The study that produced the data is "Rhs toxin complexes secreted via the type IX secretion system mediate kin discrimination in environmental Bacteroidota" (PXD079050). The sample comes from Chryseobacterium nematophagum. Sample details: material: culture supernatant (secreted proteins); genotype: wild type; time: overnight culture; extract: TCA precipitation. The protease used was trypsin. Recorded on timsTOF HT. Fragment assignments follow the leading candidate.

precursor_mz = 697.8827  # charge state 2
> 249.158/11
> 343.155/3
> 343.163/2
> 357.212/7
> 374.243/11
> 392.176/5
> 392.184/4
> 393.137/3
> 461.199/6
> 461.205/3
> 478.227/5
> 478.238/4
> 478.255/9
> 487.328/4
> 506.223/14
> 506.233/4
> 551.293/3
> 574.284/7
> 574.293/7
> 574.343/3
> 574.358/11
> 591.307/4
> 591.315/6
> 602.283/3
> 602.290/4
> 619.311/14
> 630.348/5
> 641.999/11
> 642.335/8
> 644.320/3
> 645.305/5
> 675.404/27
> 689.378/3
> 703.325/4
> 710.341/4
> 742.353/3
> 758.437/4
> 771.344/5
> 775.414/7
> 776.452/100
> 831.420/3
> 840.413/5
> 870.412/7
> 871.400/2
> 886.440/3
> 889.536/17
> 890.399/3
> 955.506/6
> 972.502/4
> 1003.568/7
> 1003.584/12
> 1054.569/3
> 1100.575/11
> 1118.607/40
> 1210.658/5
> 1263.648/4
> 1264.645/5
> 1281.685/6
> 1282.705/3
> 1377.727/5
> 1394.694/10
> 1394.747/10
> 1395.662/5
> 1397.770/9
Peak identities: 374.243 is y_3 +NIK | 487.328 is y_4 +I | 574.358 is y_5 +S | 675.404 is y_6 +T | 776.452 is y_7 +T | 889.536 is y_8 +I | 1003.584 is y_9 +N | 1118.607 is y_10 +D | 1281.685 is y_11 +Y | 392.184 is b_3 +LYD | 506.223 is b_4 +N | 619.311 is b_5 +I | 357.212 is y_3-NH3 | 758.437 is y_7-H2O | 551.293 is y_10-NH3^2 | 1263.648 is y_11-H2O | 1264.645 is y_11-NH3 | 602.283 is b_5-NH3 | 703.325 is b_6-NH3 | 249.158 is a_2 | 591.315 is a_5 | 689.378 is parent-NH3^2 | 343.163 is int DNI
Assignment: LYDNITTSINIK
Reliability: secure
Alternative assignments: n/a
Monoisotopic mass: 1393.7453 Da
Observed mass: 1393.751 Da